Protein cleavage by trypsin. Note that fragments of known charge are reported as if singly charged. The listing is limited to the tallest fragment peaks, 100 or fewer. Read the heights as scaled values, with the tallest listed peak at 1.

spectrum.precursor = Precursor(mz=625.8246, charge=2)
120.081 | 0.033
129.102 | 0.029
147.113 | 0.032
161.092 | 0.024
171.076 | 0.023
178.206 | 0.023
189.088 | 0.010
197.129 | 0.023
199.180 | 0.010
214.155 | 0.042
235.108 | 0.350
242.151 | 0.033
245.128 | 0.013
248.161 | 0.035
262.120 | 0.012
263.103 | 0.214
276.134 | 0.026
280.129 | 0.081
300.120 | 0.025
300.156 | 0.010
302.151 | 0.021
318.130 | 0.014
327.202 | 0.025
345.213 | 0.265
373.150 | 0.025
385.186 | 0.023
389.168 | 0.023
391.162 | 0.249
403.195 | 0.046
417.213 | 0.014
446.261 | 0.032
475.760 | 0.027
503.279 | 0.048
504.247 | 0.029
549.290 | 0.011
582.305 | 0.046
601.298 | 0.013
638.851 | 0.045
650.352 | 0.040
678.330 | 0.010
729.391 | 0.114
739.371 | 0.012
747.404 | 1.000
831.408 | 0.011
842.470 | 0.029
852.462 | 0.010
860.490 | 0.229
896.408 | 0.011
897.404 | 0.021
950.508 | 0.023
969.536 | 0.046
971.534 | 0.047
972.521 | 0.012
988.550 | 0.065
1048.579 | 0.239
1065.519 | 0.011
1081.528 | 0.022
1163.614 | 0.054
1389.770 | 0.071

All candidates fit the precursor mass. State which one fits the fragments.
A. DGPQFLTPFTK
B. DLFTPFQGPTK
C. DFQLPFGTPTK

C, that is, DFQLPFGTPTK.

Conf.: 0.99
Fragment assignments: [(120.081, "immonium F"), (129.102, "y1-H2O"), (147.113, "y1"), (214.155, "int(QL-CO)"), (235.108, "a2"), (242.151, "int(QL)"), (245.128, "int(PF)"), (248.161, "y2"), (263.103, "b2"), (276.134, "int(FQ)"), (300.156, "int(TPT)"), (302.151, "int(PFG)"), (327.202, "y3-H2O"), (345.213, "y3"), (373.150, "b3-H2O"), (391.162, "b3"), (403.195, "int(PFGT)"), (446.261, "y4"), (503.279, "y5"), (504.247, "b4"), (601.298, "b5"), (650.352, "y6"), (729.391, "y7-H2O"), (747.404, "y7"), (842.470, "y8-H2O"), (860.490, "y8"), (988.550, "y9")]